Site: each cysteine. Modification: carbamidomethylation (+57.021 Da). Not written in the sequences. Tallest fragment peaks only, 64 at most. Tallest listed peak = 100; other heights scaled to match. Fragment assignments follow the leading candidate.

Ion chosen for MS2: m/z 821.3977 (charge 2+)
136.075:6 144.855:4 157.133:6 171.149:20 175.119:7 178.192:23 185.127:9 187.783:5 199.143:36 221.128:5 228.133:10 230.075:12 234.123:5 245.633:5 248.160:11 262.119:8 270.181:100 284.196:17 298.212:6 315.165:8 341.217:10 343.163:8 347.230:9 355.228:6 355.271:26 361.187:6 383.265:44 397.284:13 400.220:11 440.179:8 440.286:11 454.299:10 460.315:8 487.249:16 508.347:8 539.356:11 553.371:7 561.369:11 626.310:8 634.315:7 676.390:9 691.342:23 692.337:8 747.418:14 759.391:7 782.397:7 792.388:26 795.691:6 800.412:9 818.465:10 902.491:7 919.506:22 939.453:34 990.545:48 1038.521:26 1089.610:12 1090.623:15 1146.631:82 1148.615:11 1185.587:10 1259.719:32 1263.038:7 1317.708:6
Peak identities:
- 400.220: y4
- 487.249: y5
- 634.315: y6
- 691.342: y7
- 792.388: y8
- 939.453: y9
- 1038.521: y10
- 1185.587: y11
- 230.075: b3
- 343.163: b4
- 440.179: b5-17
- 315.165: a4
Top candidate: GGDINFVFTGFSVN[Ammonia-loss]GK (70%)
Neutral mass: 1640.781 Da

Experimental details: Species: Homo sapiens. Sample details: material: retinal pigment epithelium, organelle-enriched fraction; clinical group: early AMD (Minnesota Grading System stage 2). Digest: trypsin. Instrument for these spectra: Orbitrap Fusion Lumos.